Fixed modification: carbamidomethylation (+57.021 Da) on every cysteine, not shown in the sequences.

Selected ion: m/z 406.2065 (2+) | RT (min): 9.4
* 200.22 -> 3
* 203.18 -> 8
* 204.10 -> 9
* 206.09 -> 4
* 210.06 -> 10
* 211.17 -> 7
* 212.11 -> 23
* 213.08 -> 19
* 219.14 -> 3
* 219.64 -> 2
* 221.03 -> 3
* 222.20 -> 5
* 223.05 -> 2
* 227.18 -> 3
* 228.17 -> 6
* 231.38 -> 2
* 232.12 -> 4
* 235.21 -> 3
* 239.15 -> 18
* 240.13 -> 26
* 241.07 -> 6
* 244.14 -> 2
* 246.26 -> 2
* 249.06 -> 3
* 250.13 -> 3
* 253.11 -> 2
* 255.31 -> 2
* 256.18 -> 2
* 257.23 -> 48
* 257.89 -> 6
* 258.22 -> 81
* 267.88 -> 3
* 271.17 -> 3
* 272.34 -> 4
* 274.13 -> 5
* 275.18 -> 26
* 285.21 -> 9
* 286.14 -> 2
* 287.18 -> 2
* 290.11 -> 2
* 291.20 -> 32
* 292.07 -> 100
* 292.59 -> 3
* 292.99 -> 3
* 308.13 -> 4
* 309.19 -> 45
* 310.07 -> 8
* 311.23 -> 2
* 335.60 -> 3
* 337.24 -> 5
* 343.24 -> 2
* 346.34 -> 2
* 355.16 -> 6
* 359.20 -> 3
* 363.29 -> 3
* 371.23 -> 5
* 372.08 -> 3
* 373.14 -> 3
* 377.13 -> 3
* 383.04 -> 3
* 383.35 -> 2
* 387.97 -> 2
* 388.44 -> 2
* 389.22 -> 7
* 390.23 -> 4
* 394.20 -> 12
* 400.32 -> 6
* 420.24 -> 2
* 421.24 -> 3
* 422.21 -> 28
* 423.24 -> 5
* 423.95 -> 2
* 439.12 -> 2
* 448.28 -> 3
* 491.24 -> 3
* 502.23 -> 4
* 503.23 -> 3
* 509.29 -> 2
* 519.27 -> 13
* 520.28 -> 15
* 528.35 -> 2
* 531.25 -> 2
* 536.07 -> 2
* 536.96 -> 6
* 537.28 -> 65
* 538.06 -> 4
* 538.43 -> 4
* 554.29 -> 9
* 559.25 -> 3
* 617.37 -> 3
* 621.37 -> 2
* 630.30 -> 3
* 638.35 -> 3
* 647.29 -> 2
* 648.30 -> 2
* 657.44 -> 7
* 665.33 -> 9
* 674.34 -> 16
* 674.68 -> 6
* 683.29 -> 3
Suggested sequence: HGNLDQK
Chance of being right: 0.99
Molecular formula: C33H54N12O12 | Calculated mass: 810.3984 Da | Precursor error: +0.0 ppm | Intensity explained: 48% | Bonds covered: 6 of 6 | Protein match: A-kinase anchor protein 11 (AKAP11, Q9UKA4) | Location: 530-536 | Taxon: Homo sapiens | Observed mass: 810.398 Da | Residues the ladder does not order: none
Peaks accounted for: 292.07: b3-NH3+ | 537.28: b5+ | 257.23: y2-H2O+ | 309.19: b3+ | 291.20: b3-H2O+ | 422.21: b4+ | 275.18: y2+ | 674.34: y6+ | 520.28: b5-NH3+ | 519.27: b5-H2O+ | 394.20: a4+ | 665.33: b6+ | 423.24: b4+ isotope | 617.37: y5+ | 648.30: b6-NH3+ | 647.29: b6-H2O+

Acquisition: The sample originates from Homo sapiens. Experimental condition: method: Orbitrap Fusion Lumos, label-free. Digestion enzyme: trypsin. Fragmentation by HCD. Fragment masses are of low resolution, good to about 0.5 m/z.